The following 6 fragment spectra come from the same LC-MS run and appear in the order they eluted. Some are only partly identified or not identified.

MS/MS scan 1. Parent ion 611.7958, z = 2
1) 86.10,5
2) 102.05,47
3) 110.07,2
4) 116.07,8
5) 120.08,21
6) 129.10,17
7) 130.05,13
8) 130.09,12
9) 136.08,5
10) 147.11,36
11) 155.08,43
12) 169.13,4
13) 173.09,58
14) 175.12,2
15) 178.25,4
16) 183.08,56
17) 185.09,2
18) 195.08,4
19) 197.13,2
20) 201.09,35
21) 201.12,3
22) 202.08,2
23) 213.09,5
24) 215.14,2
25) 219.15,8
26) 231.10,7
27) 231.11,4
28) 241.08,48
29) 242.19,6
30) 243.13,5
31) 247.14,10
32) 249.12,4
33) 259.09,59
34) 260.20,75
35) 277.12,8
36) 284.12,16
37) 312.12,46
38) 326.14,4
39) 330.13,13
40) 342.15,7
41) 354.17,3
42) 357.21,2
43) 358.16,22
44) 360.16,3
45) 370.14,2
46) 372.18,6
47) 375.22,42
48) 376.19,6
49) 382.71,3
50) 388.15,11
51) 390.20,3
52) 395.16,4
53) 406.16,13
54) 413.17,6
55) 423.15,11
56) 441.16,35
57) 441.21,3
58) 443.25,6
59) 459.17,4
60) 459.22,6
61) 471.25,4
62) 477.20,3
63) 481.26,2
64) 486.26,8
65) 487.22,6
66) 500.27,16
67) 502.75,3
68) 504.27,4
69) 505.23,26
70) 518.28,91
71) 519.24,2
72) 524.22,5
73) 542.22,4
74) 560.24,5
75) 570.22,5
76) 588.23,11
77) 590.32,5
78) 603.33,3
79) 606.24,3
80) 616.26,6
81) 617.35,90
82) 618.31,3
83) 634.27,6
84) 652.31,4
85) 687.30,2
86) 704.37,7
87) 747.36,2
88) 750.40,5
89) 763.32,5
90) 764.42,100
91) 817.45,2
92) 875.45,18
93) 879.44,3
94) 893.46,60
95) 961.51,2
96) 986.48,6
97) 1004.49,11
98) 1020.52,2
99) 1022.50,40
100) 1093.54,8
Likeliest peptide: EAEEFVE(+14.02)DIK
Assignment confidence: 0.90
Bonds covered: 9 of 9
Assigned peaks:
86.10: imm(L/I)
102.05: a(1)
120.08: imm(F)
129.10: y(1)-H2O
130.09: y(1)-NH3
147.11: y(1)
173.09: a(2)
183.08: b(2)-H2O
201.09: b(2)
215.14: int VE(+14.02)-CO
219.15: int FV-CO
231.10: int EE-CO
241.08: int EE-H2O
242.19: y(2)-H2O
243.13: int VE(+14.02)
247.14: int FV
249.12: int EF-CO
259.09: int EE
260.20: y(2)
277.12: int EF
312.12: b(3)-H2O
330.13: b(3)
354.17: int E(+14.02)DI-H2O
357.21: y(3)-H2O
358.16: int VE(+14.02)D
372.18: int E(+14.02)DI
375.22: y(3)
376.19: int EFV
382.71: y(6)(2+)
388.15: int EEF-H2O
390.20: int FVE(+14.02)
406.16: int EEF
441.16: b(4)-H2O
459.17: b(4)
471.25: int VE(+14.02)DI
477.20: int AEEF
500.27: y(4)-H2O
502.75: y(8)-H2O(2+)
505.23: int EEFV
518.28: y(4)
519.24: int EFVE(+14.02)
588.23: b(5)-H2O
606.24: b(5)
617.35: y(5)
687.30: b(6)-H2O
764.42: y(6)
875.45: y(7)-H2O
893.46: y(7)
1004.49: y(8)-H2O
1022.50: y(8)
1093.54: y(9)

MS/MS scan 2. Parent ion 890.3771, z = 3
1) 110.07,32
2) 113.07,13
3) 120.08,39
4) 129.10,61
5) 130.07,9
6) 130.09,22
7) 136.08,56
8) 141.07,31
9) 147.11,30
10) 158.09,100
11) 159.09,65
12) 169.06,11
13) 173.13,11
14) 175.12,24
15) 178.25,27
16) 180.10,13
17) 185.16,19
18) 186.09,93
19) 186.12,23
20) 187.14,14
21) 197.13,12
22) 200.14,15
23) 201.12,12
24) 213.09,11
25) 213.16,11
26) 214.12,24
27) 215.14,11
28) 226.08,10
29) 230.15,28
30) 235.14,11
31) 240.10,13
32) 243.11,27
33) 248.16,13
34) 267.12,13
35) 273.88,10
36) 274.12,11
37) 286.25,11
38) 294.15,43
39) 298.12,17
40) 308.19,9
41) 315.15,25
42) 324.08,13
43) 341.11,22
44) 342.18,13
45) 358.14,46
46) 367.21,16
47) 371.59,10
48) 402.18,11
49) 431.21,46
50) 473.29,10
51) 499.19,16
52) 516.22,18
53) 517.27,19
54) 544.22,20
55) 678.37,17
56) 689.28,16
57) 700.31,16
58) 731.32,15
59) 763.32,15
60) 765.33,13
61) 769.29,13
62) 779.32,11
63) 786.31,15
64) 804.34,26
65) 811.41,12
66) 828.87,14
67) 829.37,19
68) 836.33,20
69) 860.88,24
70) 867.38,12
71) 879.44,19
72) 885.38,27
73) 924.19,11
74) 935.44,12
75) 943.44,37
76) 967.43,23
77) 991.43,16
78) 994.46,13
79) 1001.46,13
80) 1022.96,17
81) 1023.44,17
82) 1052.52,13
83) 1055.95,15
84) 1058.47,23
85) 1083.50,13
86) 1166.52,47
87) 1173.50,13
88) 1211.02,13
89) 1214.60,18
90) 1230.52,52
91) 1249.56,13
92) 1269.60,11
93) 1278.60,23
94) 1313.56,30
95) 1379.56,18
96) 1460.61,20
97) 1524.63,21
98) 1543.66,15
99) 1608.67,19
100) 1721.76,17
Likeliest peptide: NAGDWQNVIMFM(+15.99)GDDGNDNLHMR selected as M+3
Assignment confidence: 0.25
Other possibilities: NAGDWQNVIM(+15.99)FMGDDGNDN(+0.98)LHMR selected as M+2 (0.10); NAGDWQNVIM(+15.99)FMGDDGN(+0.98)DNLHMR selected as M+2 (0.10); NAGDWQNVIM(+15.99)FMGDDGNDNLHMR selected as M+3 (0.10); other (0.45)
Assigned peaks under the best match:
110.07: imm(H)
120.08: imm(F)
158.09: a(2)
159.09: imm(W)
169.06: b(2)-NH3
175.12: y(1)
186.09: b(2)
226.08: b(3)-NH3
243.11: b(3)
341.11: b(4)-NH3
342.18: int QNV
358.14: b(4)
516.22: a(5)
544.22: b(5)
769.29: b(7)-NH3
786.31: b(7)
867.38: b(8)-H2O
885.38: b(8)

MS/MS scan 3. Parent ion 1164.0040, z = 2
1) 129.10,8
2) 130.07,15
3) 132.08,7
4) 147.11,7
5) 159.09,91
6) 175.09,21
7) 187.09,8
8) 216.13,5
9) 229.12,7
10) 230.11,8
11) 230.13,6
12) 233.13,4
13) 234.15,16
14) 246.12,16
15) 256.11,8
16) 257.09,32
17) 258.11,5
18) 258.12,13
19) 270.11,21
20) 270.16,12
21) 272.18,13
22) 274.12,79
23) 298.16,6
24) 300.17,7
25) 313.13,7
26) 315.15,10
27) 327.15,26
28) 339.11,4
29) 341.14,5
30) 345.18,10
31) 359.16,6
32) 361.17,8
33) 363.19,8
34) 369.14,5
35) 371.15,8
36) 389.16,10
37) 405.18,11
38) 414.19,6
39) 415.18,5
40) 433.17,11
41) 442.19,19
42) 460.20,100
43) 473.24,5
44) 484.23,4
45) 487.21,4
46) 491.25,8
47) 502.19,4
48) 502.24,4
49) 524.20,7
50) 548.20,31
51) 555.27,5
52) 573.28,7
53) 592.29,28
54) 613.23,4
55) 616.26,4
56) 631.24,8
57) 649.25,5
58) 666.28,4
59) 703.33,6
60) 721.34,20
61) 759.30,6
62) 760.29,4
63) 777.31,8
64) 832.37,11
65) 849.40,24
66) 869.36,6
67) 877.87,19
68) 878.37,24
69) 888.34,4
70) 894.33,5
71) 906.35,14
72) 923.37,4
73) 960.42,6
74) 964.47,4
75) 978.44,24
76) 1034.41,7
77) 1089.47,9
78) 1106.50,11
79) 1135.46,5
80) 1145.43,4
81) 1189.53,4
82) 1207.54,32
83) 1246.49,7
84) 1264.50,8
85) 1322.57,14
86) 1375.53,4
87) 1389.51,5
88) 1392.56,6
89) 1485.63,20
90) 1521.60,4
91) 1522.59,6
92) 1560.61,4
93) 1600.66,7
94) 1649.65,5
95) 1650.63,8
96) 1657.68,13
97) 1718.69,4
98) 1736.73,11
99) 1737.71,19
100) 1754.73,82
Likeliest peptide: AW(+15.99)WLPGDYDTQEQETQESK
Assignment confidence: 0.50
Other possibilities: AWW(+15.99)LPGDYDTQEQETQESK (0.25); other (0.25)
Assigned peaks under the best match:
129.10: y(1)-H2O
147.11: y(1)
159.09: imm(W)
216.13: y(2)-H2O
230.11: int TQ
234.15: y(2)
246.12: a(2)
256.11: b(2)-H2O
258.11: int QE
270.11: int PGD
272.18: int WL-CO
274.12: b(2)
300.17: int WL
341.14: int TQE-H2O
345.18: y(3)-H2O
359.16: int TQE
361.17: int W(+15.99)W-CO
363.19: y(3)
389.16: int W(+15.99)W
433.17: int PGDY
442.19: b(3)-H2O
460.20: b(3)
473.24: y(4)-H2O
487.21: int TQEQ
491.25: y(4)
502.24: int W(+15.99)WL
548.20: int PGDYD
555.27: b(4)-H2O
573.28: b(4)
592.29: y(5)
649.25: int PGDYDT
703.33: y(6)-H2O
721.34: y(6)
832.37: y(7)-NH3
849.40: y(7)
869.36: y(15)-NH3(2+)
877.87: y(15)(2+)
878.37: y(15)(2+) isotope
960.42: y(8)-H2O
978.44: y(8)
1089.47: y(9)-NH3
1106.50: y(9)
1189.53: y(10)-H2O
1207.54: y(10)
1322.57: y(11)
1485.63: y(12)
1600.66: y(13)
1657.68: y(14)
1718.69: b(14)-NH3
1736.73: y(15)-H2O
1737.71: y(15)-NH3
1754.73: y(15)

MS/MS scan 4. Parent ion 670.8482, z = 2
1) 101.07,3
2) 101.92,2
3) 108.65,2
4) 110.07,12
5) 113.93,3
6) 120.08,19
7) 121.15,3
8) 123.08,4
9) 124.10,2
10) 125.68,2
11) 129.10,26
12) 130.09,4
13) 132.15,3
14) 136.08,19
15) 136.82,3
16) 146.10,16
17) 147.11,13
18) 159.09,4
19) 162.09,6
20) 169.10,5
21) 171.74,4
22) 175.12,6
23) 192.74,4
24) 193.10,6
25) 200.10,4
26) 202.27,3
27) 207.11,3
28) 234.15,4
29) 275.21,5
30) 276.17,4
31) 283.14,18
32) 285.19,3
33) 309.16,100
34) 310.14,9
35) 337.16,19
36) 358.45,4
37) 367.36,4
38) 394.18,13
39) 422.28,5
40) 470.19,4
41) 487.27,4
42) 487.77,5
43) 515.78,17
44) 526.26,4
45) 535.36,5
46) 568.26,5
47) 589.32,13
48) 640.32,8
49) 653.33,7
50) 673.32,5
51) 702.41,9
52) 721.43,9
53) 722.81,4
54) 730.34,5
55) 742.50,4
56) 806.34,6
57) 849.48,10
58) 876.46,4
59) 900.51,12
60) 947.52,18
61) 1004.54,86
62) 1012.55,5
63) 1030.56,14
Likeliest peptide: unidentified

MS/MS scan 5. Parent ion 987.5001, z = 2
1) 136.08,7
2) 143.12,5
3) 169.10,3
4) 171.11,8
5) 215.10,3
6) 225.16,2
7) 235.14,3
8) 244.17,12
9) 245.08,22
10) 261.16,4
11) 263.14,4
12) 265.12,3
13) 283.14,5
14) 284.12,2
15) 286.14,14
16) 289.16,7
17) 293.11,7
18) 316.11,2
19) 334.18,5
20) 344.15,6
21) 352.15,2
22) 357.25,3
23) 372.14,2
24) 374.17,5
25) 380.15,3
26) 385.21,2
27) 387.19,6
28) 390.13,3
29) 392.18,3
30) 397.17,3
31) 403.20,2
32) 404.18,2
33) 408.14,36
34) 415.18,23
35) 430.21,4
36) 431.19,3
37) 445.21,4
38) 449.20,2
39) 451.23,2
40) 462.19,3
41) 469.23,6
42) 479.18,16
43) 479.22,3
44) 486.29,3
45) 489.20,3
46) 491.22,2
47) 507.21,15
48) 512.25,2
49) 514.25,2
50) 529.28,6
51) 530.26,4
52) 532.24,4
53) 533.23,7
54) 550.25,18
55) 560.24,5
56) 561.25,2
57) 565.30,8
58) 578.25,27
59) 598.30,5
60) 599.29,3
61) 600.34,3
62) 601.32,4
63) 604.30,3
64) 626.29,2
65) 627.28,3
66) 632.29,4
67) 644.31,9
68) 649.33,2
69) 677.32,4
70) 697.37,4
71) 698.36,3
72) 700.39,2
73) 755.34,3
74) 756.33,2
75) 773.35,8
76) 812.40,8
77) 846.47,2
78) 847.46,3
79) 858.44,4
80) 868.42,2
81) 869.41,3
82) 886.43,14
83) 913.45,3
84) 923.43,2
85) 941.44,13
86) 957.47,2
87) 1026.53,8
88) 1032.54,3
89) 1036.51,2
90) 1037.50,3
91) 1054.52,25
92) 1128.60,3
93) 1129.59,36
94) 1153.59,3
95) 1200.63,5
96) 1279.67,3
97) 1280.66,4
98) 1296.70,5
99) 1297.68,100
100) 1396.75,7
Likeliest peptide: AVDEYVPAPGQFVN(+0.98)ELPK
Assignment confidence: 0.98
Bonds covered: 14 of 17
Assigned peaks:
136.08: imm(Y)
143.12: a(2)
169.10: int PA
171.11: b(2)
215.10: int VD
235.14: int YV-CO
244.17: y(2)
245.08: int DE
263.14: int YV
265.12: int EY-CO
283.14: int PGQ
286.14: b(3)
293.11: int EY
344.15: int VDE
357.25: y(3)
374.17: int EYV-H2O
387.19: a(4)
390.13: int DEY-H2O
392.18: int EYV
397.17: b(4)-H2O
408.14: int DEY
415.18: b(4)
430.21: int PGQF
451.23: int PAPGQ
486.29: y(4)
491.22: int FVN(+0.98)E
507.21: int VDEY
529.28: int PGQFV
550.25: a(5)
560.24: b(5)-H2O
565.30: y(10)(2+)
578.25: b(5)
598.30: int PAPGQF
601.32: y(5)
644.31: int PGQFVN(+0.98)
649.33: a(6)
677.32: b(6)
700.39: y(6)
847.46: y(7)
1032.54: y(9)
1129.59: y(10)
1200.63: y(11)
1279.67: y(12)-H2O
1280.66: y(12)-NH3
1297.68: y(12)
1396.75: y(13)

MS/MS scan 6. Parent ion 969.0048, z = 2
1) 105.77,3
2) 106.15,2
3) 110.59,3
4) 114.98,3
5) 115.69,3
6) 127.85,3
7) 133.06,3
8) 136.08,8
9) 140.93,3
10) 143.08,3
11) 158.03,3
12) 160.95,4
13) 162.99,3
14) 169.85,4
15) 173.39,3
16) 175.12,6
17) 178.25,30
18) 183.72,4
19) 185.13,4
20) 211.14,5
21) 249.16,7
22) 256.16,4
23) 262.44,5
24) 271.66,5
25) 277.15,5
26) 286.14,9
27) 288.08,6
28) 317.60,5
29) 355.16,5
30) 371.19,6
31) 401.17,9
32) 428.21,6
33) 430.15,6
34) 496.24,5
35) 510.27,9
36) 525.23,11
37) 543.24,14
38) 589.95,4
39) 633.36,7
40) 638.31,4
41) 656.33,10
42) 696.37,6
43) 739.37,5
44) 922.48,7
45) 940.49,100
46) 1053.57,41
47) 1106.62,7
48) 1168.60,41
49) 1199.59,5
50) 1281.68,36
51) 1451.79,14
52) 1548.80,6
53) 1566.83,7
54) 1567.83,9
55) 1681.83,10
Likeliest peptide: AAIDDGLLDIPFSVTSFR
Assignment confidence: 0.99
Bonds covered: 12 of 17 | Cleavage: one end was not made by the enzyme
Assigned peaks:
143.08: b(2)
175.12: y(1)
185.13: int AI
211.14: int IP
256.16: b(3)
286.14: int DGL
288.08: int DDG
371.19: b(4)
401.17: int IDDG
510.27: y(4)
525.23: b(6)-H2O
543.24: b(6)
638.31: b(7)-H2O
656.33: b(7)
696.37: y(6)
922.48: y(8)-H2O
940.49: y(8)
1053.57: y(9)
1168.60: y(10)
1281.68: y(11)
1451.79: y(13)
1548.80: y(14)-H2O
1566.83: y(14)
1567.83: y(14) isotope
1681.83: y(15)

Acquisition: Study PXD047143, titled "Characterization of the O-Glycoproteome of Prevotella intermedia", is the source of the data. Species of origin: Prevotella intermedia ATCC 25611 = DSM 20706. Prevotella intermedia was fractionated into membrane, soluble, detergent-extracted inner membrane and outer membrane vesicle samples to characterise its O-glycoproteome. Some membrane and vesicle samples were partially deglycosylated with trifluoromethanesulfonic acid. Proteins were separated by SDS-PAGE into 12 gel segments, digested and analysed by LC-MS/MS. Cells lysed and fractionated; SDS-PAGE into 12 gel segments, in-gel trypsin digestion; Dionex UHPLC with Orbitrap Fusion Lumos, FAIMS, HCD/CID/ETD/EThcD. Sample conditions: strain: ATCC 25611. The sample was digested using trypsin. MS instrument: Orbitrap Fusion Lumos.